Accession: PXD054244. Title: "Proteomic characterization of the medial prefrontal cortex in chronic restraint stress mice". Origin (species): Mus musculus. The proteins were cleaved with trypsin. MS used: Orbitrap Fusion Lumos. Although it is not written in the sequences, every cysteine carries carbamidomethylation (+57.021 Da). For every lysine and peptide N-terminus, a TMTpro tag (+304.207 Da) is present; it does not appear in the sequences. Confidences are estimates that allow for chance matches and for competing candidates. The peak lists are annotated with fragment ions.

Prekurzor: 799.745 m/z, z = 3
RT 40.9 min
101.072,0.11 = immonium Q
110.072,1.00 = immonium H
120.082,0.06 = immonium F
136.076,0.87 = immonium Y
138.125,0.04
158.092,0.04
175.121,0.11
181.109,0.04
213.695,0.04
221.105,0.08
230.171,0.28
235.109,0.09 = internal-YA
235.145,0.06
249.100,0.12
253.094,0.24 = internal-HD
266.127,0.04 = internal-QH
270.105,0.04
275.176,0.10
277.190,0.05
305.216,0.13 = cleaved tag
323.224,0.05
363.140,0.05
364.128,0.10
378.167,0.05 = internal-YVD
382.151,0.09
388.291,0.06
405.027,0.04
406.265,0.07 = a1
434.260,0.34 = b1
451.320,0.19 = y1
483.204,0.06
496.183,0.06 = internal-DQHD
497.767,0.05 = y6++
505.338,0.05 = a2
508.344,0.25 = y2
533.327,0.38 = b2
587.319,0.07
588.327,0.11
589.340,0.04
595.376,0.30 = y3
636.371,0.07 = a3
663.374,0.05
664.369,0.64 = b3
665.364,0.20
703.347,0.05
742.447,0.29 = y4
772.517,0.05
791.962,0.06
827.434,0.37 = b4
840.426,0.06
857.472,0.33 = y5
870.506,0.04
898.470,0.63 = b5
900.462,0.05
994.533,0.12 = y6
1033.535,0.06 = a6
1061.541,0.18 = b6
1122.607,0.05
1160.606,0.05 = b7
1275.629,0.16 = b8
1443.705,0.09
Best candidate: EVMYAYVDQHDFSGK (firm)
Modified residues: only the fixed ones
Chemical formula: C96[13C]14H163N21[15N]4O32S
Calculated mass: 2396.1968 Da
Share of listed intensity explained: 75%
Backbone bonds with an ion: 14 of 14
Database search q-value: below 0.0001
Source protein: Brefeldin A-inhibited guanine nucleotide-exchange protein 1 (Arfgef1, G3X9K3)
Protein's organism: Mus musculus
Residues the ladder does not order: none